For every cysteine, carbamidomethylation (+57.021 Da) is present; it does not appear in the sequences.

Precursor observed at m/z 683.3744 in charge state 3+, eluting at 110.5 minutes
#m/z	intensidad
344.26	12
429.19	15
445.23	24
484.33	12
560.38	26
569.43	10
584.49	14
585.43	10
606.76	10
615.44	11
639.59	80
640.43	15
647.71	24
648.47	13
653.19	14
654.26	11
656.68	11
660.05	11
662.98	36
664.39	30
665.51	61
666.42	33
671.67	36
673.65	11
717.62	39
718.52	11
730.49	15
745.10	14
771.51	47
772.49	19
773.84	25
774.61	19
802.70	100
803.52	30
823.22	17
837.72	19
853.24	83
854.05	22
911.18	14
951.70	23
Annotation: 560.38 (y6), 673.65 (y7), 730.49 (y8), 639.59 (y13^2), 717.62 (y14^2), 802.70 (y16^2), 853.24 (y17^2), 344.26 (b3), 445.23 (b4), 615.44 (b6), 771.51 (b7), 660.05 (b12^2), 745.10 (b14^2), 823.22 (b16^2), 484.33 (b5-H2O), 569.43 (b11-H2O^2 or y17^3), 773.84 (y15^2 or b15^2), 772.49 (b7 iso1)
Call: [+27.9949]-TTLTGLRPGTEYGIGVSAVK
Conf.: strong, 90%
Mods: formylation on the N-terminus
Monoisotopic mass: 2047.0950 Da
Bond coverage: 8 of 19
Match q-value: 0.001
Protein: Tenascin (TNC, P24821)
Position in protein: 950-969
Protein's organism: Homo sapiens
Order not fixed by the main ion series: T1-L3, G5-L6, P8-Y12, G15-V16, S17-K20

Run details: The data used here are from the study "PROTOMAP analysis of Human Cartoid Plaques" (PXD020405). The material is from Homo sapiens. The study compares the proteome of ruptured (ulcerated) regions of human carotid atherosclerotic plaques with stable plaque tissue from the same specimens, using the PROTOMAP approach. Protease used: trypsin. Peptide fragmentation: CID. Low-resolution MS/MS; allow 0.5 m/z on fragment masses.